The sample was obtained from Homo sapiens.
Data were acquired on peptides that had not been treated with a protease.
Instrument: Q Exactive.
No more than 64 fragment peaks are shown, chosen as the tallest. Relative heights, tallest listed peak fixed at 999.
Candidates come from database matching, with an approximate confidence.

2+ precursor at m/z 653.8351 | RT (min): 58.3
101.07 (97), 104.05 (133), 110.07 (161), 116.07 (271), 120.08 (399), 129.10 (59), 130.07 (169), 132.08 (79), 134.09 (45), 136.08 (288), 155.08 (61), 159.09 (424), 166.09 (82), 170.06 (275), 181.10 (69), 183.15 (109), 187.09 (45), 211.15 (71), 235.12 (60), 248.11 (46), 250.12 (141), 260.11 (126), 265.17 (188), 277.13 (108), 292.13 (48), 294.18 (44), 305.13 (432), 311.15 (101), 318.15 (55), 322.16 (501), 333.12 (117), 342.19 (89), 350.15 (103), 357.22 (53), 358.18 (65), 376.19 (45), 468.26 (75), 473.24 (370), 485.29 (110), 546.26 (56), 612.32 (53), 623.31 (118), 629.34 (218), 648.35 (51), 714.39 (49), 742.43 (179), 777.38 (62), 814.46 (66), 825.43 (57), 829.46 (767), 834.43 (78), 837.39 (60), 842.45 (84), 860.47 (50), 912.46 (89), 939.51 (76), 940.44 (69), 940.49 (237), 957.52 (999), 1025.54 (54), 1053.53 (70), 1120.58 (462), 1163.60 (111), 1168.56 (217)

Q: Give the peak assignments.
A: 116.07 is y1 | 376.19 is y3 | 473.24 is y4 | 629.34 is y5 | 742.43 is y6 | 829.46 is y7 | 957.52 is y8 | 1120.58 is y9 | 350.15 is b2 | 834.43 is b6 | 358.18 is y3-H2O | 612.32 is y5-NH3 | 939.51 is y8-H2O | 940.49 is y8-NH3 | 322.16 is a2 | 485.29 is QSIR internal | 101.07 is Q immonium | 136.08 is Y immonium | 159.09 is W immonium

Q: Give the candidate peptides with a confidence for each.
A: WYQSIRPPYP [very high]

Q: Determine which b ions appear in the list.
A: b2 and b6.

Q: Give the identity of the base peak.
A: m/z 957.52 is due to y8, that is, the last 8 residues (QSIRPPYP), charge 1+.